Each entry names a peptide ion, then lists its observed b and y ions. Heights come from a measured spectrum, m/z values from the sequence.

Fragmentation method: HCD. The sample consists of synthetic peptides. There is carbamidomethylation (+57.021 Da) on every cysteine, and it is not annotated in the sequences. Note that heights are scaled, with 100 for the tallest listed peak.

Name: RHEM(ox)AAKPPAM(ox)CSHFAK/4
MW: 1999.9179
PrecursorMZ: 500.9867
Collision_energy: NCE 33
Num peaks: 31
147.113 57 y1
147.587 8 b2²⁺
212.109 18 b3²⁺
218.150 30 y2
285.626 49 b4²⁺
294.167 41 b2
313.161 17 b8³⁺
321.145 41 b5²⁺
365.218 30 y3
387.844 15 y10³⁺
420.711 13 b7²⁺
423.210 19 b3
448.691 10 y7²⁺
469.237 50 b8²⁺
502.277 21 y4
532.736 20 y9²⁺
546.243 21 b14³⁺
553.282 22 b10²⁺
581.263 100 y10²⁺
589.309 21 y5
641.282 14 b5
680.829 12 y12²⁺
712.320 37 b6
716.347 26 y13²⁺
749.340 27 y6
750.331 26 b13²⁺
818.861 18 b14²⁺
840.414 20 b7
896.375 11 y7
967.412 12 y8
1161.518 11 y10

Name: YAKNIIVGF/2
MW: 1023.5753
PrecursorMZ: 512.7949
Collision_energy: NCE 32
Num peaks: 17
166.086 88 y1
223.108 100 y2
235.108 5 b2
295.668 1 b5²⁺
322.176 15 y3
352.211 2 b6²⁺
363.203 6 b3
401.745 1 b7²⁺
431.263 1 y8²⁺
435.260 1 y4
477.246 13 b4
590.330 53 b5
703.414 37 b6
790.482 6 y7
802.482 13 b7
859.504 4 b8
861.519 2 y8

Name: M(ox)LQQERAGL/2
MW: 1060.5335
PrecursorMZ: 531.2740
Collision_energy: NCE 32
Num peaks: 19
132.102 7 y1
189.123 8 y2
260.160 3 y3
261.127 26 b2
337.185 1 y6²⁺
389.185 24 b3
401.214 4 y7²⁺
401.697 7 b6²⁺
416.262 20 y4
437.216 4 b7²⁺
465.727 3 b8²⁺
517.244 3 b4
545.304 32 y5
646.286 1 b5
673.363 75 y6
801.421 100 y7
873.425 2 b7
914.505 17 y8
930.446 2 b8

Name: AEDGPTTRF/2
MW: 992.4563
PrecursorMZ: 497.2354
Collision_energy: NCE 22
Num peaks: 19
166.086 4 y1
201.087 61 b2
311.171 6 y5²⁺
316.114 20 b3
322.187 3 y2
339.682 3 y6²⁺
373.135 12 b4
397.196 12 y7²⁺
414.696 6 b8²⁺
423.235 6 y3
461.717 6 y8²⁺
524.283 3 y4
571.236 2 b6
621.336 32 y5
672.284 1 b7
678.357 37 y6
793.384 100 y7
828.385 2 b8
922.427 2 y8

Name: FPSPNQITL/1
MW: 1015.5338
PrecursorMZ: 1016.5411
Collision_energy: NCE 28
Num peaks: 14
233.150 1 y2
245.128 9 b2
332.160 7 b3
346.234 1 y3
429.213 3 b4
474.292 4 y4
543.256 18 b5
588.335 1 y5
671.315 47 b6
685.388 84 y6
772.420 20 y7
784.399 100 b7
869.473 26 y8
885.446 31 b8

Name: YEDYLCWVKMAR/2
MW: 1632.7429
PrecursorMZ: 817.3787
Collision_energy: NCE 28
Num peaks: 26
175.119 11 y1
246.156 13 y2
293.113 25 b2
377.197 24 y3
408.140 52 b3
475.739 10 y7²⁺
505.292 35 y4
532.281 11 y8²⁺
571.203 15 b4
604.360 28 y5
613.812 46 y9²⁺
671.326 68 y10²⁺
684.288 12 b5
735.847 25 y11²⁺
790.439 47 y6
844.318 5 b6
950.470 100 y7
1030.397 4 b7
1063.554 45 y8
1129.466 5 b8
1226.617 17 y9
1257.561 1 b9
1341.644 38 y10
1388.601 4 b10
1459.638 5 b11
1470.687 3 y11

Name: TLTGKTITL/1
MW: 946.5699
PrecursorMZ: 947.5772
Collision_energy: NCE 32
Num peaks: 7
215.139 46 b2
316.187 24 b3
501.303 77 b5
602.351 100 b6
632.398 19 y6
715.435 66 b7
816.483 25 b8

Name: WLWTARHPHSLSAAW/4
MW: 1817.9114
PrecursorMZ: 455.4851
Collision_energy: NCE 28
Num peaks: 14
205.097 100 y1
276.134 14 y2
300.171 15 b2
515.269 5 b13³⁺
547.287 3 y5
587.298 17 b4
593.307 24 b9²⁺
636.823 19 b10²⁺
658.335 15 b5
693.365 18 b11²⁺
736.881 50 b12²⁺
772.399 37 b13²⁺
814.436 7 b6
951.495 20 b7